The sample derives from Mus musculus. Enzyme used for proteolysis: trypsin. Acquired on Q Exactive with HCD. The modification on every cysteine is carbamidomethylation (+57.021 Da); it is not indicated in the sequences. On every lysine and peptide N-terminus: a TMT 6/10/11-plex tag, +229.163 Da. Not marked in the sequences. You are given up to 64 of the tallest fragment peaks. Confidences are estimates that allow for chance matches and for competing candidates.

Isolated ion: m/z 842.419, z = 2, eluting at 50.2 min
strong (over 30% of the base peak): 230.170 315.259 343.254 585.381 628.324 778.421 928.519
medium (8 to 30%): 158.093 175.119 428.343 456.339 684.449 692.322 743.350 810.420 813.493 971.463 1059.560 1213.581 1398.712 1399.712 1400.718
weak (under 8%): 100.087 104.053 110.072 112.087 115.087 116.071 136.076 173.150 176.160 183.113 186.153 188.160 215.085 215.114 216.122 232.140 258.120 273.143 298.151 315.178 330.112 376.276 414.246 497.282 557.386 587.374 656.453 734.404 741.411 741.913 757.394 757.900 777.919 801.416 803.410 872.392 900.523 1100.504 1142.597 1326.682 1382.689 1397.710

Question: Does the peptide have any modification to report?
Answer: Yes, it carries oxidation on M8 and oxidation on M10.

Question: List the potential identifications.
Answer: LIEVEDMM[Oxidation]VM[Oxidation]GR
Est. probability: 0.85
Also possible: LIEVEDM[Oxidation]M[Oxidation]VMGR (0.10)
Localization is not certain.

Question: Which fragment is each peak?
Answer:
175.119,y1
232.140,y2
343.254,b1
456.339,b2
585.381,b3
684.449,b4
813.493,b5
928.519,b6
1059.560,b7
158.093,y1-NH3
215.114,y2-NH3
315.178,y3-CH4SO
414.246,y4-CH4SO
692.322,y6-CH4SO
1142.597,b8-CH4SO
315.259,a1
428.343,a2
557.386,a3
656.453,a4
900.523,a6
810.420,precursor-CH4SO^2
104.053,immonium M
112.087,immonium R-NH3
230.170,cleaved tag